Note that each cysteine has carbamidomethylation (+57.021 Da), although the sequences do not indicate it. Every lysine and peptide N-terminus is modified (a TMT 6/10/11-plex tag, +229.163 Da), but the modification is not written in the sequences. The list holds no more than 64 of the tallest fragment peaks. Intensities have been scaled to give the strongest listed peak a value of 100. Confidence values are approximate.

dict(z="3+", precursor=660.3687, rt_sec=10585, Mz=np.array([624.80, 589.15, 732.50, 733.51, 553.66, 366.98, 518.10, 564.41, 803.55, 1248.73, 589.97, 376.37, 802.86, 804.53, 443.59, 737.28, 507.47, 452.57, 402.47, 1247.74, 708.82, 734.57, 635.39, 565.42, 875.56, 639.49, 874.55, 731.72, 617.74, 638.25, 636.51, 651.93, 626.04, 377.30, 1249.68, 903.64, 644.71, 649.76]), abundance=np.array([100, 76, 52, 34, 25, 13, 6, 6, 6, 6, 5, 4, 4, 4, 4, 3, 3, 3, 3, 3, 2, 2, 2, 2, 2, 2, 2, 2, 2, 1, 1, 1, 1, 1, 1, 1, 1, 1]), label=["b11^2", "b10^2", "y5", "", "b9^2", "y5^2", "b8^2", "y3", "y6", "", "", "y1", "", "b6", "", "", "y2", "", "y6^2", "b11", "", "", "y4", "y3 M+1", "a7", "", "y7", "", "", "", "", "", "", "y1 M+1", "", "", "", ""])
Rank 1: SMAALTVMAAAPAGMK (0.99)
Elemental formula: C80[13C]8H153N19[15N]2O23S3
Calculated monoisotopic mass: 1978.0819 Da
Share of listed intensity explained: 80%
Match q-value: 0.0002
Organism: Homo sapiens
Precursor neutral mass: 1978.084 Da
Order not fixed by the main ion series: S1-T6, V7-M8

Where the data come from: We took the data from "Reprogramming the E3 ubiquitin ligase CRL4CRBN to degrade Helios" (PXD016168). Species of origin: Homo sapiens. Sample conditions: run type: fraction series; strain: Jurkat; material: cells; health: T-cell acute lymphoblastic leukemia cell line; time: 4 hours; tmt channels: vehicle (DMSO) x3, ALV1 1 µM, ALV2 1 µM; fraction: 16. Proteolytic enzyme: trypsin. Mass spectrometer Orbitrap Fusion Lumos, fragmentation CID. Fragment tolerance: 0.5 m/z.